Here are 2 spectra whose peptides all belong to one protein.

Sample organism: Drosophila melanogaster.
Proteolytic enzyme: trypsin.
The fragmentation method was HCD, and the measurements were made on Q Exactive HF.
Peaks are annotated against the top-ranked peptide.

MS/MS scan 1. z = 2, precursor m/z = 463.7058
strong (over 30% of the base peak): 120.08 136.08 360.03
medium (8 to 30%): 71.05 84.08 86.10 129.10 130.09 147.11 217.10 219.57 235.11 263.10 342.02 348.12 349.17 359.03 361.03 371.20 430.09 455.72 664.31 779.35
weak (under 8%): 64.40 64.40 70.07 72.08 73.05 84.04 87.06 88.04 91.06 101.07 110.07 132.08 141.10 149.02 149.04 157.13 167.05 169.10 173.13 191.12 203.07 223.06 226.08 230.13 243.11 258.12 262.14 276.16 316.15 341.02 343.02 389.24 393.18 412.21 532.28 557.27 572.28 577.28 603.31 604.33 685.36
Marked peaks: 147.11: y1 | 262.14: y2 | 349.17: y3 | 577.28: y5 | 664.31: y6 | 779.35: y7 | 263.10: b2 | 129.10: y1-H2O | 130.09: y1-NH3 | 235.11: a2 | 316.15: internal DSI | 84.08: K-NH3 immonium | 86.10: L/I immonium | 88.04: D immonium | 120.08: F immonium
Peptide: FDSIDSDK, probability 90%

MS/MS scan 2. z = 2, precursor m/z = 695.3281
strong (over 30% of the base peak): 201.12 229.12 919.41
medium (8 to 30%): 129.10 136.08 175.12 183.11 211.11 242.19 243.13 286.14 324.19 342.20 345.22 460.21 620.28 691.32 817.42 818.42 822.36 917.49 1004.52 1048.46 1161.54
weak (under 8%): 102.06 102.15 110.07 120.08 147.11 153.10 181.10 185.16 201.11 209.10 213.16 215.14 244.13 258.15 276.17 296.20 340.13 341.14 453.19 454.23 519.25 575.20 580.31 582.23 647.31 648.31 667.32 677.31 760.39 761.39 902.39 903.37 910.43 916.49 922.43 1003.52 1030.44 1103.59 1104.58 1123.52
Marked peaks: 175.12: y1 | 345.22: y3 | 620.28: y5 | 691.32: y6 | 822.36: y7 | 919.41: y8 | 460.21: y8^2+ | 1048.46: y9 | 1161.54: y10 | 229.12: b2 | 342.20: b3 | 902.39: y8-NH3 | 1030.44: y9-H2O | 211.11: b2-H2O | 324.19: b3-H2O | 102.06: a1 | 201.12: a2 | 185.16: internal VI-CO | 213.16: internal VI | 215.14: internal IE-CO | 243.13: internal IE | 575.20: internal PMAC[Carbamidomethyl]D
Peptide: EVIEPMAC[Carbamidomethyl]DGLR, probability 99%
Probable co-eluting peptide: GDIVSVGLQGGETR (2+), giving 276.17: y2 | 286.14: b3 | 519.25: y5 | 647.31: y6 | 760.39: y7 | 817.42: y8 | 1003.52: y10

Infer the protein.
Calcium-transporting ATPase (PMCA, Q59DP9).

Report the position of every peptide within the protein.
EVIEPMACDGLR (619-630), FDSIDSDK (1084-1091).

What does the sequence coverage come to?
Together they cover 20 out of 1255 residues (2%).